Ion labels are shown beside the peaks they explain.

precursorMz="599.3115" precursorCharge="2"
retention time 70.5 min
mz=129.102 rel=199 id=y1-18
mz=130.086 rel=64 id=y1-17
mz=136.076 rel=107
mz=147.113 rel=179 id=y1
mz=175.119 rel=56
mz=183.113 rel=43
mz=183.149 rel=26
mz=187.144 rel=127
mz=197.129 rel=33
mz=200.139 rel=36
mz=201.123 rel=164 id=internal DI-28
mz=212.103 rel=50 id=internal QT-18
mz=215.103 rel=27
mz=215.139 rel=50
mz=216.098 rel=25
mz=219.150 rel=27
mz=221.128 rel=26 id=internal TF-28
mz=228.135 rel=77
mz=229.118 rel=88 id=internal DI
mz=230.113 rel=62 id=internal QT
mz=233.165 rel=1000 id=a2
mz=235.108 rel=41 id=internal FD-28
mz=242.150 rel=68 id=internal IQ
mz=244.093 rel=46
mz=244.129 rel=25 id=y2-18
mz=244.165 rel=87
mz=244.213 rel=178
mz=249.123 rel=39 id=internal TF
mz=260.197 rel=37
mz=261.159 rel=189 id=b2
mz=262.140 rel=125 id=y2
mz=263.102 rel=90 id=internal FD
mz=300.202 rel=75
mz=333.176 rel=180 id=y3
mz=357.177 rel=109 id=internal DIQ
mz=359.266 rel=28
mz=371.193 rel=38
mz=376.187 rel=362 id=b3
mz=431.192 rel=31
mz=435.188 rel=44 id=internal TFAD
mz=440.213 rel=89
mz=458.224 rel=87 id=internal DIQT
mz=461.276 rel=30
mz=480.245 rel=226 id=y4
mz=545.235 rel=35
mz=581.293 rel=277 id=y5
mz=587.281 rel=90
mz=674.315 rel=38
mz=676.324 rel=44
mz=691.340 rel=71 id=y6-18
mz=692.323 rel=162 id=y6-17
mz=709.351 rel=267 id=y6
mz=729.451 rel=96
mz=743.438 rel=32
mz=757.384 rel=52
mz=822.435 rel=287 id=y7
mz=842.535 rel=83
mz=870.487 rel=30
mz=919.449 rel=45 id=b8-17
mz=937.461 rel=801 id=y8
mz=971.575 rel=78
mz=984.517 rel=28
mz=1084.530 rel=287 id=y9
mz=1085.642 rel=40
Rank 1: LFDIQTFADK - almost certain
PTMs: none; Chemical formula: C56H84N12O17; Theoretical neutral mass: 1196.6077 Da; Mass error: +0.6 ppm; Intensity explained: 75%; Backbone bonds with an ion: 9 of 9; Source protein: Heat shock protein 70, putative (EHI_198320, C4MA95); Precursor neutral mass: 1196.608 Da; Order not fixed by the main ion series: none

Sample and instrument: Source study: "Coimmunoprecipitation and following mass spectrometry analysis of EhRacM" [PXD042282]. The sample analysed here came from Entamoeba histolytica HM-1:IMSS. Experimental condition: strain: HM-1:IMSS; material: trophozoites; genotype: empty vector (pEhEx-HA mock); treatment: DSP crosslinking; medium: BIS medium; extract: anti-HA co-immunoprecipitation eluate. Enzymatic digestion was performed using trypsin. Run on Orbitrap Fusion Lumos.